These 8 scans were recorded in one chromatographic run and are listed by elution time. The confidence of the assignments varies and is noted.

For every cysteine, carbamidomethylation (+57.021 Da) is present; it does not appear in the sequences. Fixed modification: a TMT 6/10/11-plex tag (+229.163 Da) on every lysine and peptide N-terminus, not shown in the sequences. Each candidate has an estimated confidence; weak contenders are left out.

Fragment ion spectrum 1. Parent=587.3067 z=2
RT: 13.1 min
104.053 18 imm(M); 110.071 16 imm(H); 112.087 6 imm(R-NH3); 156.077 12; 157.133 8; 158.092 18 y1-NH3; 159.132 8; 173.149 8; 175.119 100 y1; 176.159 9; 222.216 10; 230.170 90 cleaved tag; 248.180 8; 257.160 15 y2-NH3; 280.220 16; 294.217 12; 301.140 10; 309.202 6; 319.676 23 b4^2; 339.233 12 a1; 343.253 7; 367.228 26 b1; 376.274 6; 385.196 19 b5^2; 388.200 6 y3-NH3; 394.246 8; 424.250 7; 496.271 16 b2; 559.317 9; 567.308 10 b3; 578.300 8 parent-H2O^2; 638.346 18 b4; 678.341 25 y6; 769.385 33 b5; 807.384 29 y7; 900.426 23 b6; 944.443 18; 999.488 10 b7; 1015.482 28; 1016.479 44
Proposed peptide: HEAAMMVR
Confidence in the match: 0.99
Formula: C46[13C]4H85N14[15N]O13S2
Error: -0.7 ppm
Intensity explained: 69%
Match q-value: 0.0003

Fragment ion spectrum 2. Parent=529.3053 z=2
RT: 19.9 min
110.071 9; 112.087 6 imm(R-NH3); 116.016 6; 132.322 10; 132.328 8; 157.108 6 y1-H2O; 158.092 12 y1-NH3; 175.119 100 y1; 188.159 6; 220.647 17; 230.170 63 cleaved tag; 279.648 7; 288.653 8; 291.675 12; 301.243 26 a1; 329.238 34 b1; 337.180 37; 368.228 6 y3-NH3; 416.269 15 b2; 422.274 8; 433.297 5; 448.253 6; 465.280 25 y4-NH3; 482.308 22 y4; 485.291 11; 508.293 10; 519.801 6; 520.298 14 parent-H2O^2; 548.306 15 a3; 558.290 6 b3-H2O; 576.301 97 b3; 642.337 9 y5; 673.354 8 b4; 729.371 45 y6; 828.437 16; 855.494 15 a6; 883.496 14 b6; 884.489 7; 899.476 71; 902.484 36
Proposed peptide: VSCPPIR
Confidence in the match: 0.98
Formula: C43[13C]4H81N12[15N]O12S
Error: +0.7 ppm
Intensity explained: 64%
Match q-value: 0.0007

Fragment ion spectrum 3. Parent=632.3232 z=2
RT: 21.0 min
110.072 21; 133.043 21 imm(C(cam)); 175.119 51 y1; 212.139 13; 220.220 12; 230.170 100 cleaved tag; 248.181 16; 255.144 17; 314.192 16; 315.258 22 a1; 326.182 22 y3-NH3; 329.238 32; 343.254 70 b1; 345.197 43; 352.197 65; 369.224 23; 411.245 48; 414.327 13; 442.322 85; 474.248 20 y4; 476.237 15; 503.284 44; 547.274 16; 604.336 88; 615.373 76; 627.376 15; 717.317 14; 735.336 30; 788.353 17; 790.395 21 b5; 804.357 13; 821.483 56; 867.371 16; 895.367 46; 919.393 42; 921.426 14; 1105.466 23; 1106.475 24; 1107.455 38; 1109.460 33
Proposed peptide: LASCEMPAR
Confidence in the match: 0.99
Formula: C49[13C]4H91N14[15N]O16S2
Error: +0.3 ppm
Intensity explained: 24%
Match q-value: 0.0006
Probable second peptide in the scan: DMAGMCPPR, charge 2, m/z 632.30; its peaks: 369.22 -> y3, 476.24 -> b2, 547.27 -> b3, 717.32 -> y6, 735.34 -> b5, 788.35 -> y7, 895.37 -> b6, 919.39 -> y8

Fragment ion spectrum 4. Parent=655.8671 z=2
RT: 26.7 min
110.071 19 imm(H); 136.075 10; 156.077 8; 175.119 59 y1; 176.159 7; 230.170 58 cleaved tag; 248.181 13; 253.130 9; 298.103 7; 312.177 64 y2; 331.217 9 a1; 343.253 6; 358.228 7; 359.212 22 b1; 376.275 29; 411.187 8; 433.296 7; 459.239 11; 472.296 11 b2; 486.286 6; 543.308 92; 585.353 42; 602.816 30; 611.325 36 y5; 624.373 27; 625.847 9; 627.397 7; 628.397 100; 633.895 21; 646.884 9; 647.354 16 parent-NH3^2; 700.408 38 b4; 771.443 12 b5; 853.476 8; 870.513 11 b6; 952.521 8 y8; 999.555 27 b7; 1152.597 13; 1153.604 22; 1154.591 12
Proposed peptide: EIIDAVEHR
Confidence in the match: 0.99
Formula: C54[13C]4H96N15[15N]O18
Error: +0.3 ppm
Intensity explained: 43%
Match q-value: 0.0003

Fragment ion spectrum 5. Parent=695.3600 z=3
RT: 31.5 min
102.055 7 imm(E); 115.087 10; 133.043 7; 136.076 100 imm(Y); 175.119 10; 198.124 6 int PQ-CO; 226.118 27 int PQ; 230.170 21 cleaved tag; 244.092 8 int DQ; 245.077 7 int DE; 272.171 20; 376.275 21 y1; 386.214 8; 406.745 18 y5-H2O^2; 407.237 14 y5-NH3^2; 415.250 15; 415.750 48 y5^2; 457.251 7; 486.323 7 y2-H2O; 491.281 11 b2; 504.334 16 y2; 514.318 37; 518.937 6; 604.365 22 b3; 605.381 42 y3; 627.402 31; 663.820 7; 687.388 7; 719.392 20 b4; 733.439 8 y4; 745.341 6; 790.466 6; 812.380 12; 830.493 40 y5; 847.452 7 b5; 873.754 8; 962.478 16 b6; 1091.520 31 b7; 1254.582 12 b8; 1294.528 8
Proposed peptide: NFIDQDEYPQTQK
Confidence in the match: 0.99
Formula: C87[13C]8H144N20[15N]2O30
Error: -2.2 ppm
Intensity explained: 71%
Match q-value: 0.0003

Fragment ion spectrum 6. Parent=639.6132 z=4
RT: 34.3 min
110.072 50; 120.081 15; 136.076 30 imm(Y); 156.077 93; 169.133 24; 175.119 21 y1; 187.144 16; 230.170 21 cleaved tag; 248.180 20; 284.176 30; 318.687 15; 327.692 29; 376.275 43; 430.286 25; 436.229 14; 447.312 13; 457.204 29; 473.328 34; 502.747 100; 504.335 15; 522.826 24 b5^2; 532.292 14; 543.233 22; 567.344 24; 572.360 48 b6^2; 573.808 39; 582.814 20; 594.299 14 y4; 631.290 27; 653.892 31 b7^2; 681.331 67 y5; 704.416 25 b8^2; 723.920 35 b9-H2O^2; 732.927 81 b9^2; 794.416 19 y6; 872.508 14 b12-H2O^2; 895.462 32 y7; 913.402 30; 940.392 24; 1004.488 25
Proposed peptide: KLQSEVYTGPVTISQYQR
Confidence in the match: 0.99
Formula: C109[13C]8H189N27[15N]2O34
Error: +3.0 ppm
Intensity explained: 37%
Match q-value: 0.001

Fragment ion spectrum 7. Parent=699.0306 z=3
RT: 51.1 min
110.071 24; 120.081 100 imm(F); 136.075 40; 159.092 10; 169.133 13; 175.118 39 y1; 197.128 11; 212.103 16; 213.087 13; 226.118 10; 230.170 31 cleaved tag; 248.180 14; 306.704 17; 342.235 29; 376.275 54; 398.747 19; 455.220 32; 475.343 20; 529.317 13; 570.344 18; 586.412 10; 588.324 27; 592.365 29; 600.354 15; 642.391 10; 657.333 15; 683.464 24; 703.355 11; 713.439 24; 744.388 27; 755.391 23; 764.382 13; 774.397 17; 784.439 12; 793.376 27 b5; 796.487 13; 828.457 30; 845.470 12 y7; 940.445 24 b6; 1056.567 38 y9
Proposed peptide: LM[Oxidation]DMGFVPNTEIEVVR
Confidence in the match: 0.60
Competing matches: LMDM[Oxidation]GFVPNTEIEVVR, probability 0.30
The peaks do not settle the modification site.

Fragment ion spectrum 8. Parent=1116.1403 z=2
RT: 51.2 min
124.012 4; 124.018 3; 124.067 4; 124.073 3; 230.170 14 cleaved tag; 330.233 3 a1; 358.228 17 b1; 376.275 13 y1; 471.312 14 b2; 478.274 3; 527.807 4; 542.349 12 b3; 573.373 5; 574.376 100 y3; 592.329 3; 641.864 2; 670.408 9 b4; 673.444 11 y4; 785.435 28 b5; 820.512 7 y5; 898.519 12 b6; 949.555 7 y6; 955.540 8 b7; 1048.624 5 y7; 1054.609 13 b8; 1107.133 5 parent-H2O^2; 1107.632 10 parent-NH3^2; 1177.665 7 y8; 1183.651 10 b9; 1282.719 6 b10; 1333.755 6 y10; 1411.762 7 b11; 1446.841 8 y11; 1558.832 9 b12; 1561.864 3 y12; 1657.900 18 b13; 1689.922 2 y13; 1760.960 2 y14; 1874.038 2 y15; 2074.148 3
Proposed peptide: QLAQDLGVEVEFVPTK
Confidence in the match: 0.99
Formula: C96[13C]8H169N21[15N]2O30
Error: +2.0 ppm
Intensity explained: 92%
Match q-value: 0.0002

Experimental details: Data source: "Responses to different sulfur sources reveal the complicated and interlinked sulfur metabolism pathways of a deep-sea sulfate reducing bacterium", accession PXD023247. Organism: Oceanidesulfovibrio marinus. The sample: run type: fraction series; strain: CS1; material: cells. Proteins were proteolysed with trypsin. Instrument: Q Exactive Plus, HCD.